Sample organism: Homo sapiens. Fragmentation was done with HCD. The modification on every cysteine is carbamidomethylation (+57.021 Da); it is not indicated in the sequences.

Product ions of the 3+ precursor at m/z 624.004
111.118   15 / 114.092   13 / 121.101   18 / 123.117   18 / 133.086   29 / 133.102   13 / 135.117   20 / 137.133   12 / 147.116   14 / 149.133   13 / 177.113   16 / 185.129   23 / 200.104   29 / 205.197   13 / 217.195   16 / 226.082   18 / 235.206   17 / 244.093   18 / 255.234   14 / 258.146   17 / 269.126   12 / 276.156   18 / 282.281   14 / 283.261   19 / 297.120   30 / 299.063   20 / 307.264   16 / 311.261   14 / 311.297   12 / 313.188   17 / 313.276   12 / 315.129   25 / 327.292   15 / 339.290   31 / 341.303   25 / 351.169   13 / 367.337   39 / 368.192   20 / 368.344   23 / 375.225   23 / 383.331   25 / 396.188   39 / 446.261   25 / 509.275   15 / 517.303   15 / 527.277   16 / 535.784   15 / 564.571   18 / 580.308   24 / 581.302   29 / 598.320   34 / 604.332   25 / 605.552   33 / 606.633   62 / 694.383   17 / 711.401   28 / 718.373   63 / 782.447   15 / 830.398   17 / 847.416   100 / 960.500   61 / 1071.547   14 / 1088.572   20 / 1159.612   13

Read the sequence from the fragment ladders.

The precursor's neutral mass is 1868.990 Da, given m/z 624.004 and charge 3+.

y ladder, starting at 19.018 for water plus a proton, read from the C-terminus:
y1 147.116: +128.098 = K
y2 276.156: +129.040 = a gap consistent with E
y3 375.225: +99.069 = V
y4 446.261: +71.036 = A
y5 517.303: +71.042 = A
y6 604.332: +87.029 = S
y7 718.373: +114.041 = N
y8 847.416: +129.043 = E
y9 960.500: +113.084 = L/I
y10 1088.572: +128.072 = Q
y11 1159.612: +71.040 = A
End of the y ladder to MH+: 710.39 = an unresolved gap

Reading the b ions from the N-terminus, with a proton (1.007) as the start:
b2 244.093: +243.086 = a gap that could be D + Q, or E + N, or G + W
b3 315.129: +71.036 = A
b5 527.277: +212.148 = a gap that could be L/I + V
b6 598.320: +71.043 = A
b7 711.401: +113.081 = L/I
b8 782.447: +71.046 = A

Reading, N- to C-terminus: <243.086>A<212.148>ALAQLENSAAV<129.040>K (unresolved stretches are given as masses). Any L could be I.

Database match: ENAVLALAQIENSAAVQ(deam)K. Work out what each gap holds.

243.086: EN, 243.086 by calculation
212.148: VL, 212.152 by calculation
129.040: Q(deam), 129.043 by calculation
Calculated mass 1868.984 Da; observed 1868.990 Da.

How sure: high, 99%
Assigned peaks:
- y1, 147.116
- internal LA, 185.129
- internal AQ, 200.104
- b2-H2O, 226.082
- b2, 244.093
- y2-H2O, 258.146
- y2, 276.156
- b3-H2O, 297.120
- internal LAQ, 313.188
- b3, 315.129
- y3, 375.225
- b4-H2O, 396.188
- y4, 446.261
- b5-H2O, 509.275
- y5, 517.303
- b5, 527.277
- y10-H2O 2+, 535.784
- y11 2+, 580.308
- b6-NH3, 581.302
- b6, 598.320
- y6, 604.332
- b7-NH3, 694.383
- b7, 711.401
- y7, 718.373
- b8, 782.447
- y8-NH3, 830.398
- y8, 847.416
- y9, 960.500
- y10-NH3, 1071.547
- y10, 1088.572
- y11, 1159.612